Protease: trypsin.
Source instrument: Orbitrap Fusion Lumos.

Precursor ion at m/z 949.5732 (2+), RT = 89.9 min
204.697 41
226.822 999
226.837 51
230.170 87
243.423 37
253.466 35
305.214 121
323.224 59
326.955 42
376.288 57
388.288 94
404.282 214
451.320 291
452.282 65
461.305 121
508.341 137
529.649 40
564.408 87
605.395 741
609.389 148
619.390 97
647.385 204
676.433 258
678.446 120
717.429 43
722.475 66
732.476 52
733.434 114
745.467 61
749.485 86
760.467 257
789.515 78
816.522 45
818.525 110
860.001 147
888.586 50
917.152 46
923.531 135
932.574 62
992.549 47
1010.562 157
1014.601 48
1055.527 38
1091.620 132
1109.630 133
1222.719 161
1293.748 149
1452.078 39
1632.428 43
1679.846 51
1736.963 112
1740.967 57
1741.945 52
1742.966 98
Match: [+304.2071]-VGWLYSVIAPGK[+304.2071]
P(correct): 99%
Molecular formula: C79[13C]14H146N16[15N]4O21
Calculated mass: 1897.1323 Da
Matched intensity: 53%
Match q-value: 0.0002
Order not fixed by the main ion series: none
Interpreted peaks: 605.40 = y3, 451.32 = y1, 676.43 = y4, 760.47 = b4, 404.28 = b1, 647.39 = b3, 1222.72 = b8, 1010.56 = b6, 1293.75 = b9, 508.34 = y2, 923.53 = b5, 1109.63 = b7, 1091.62 = b7-H2O, 461.31 = b2, 305.21 = cleaved tag, 619.39 = a3, 789.52 = y5, 376.29 = a1, 732.48 = a4, 888.59 = y6, 992.55 = b6-H2O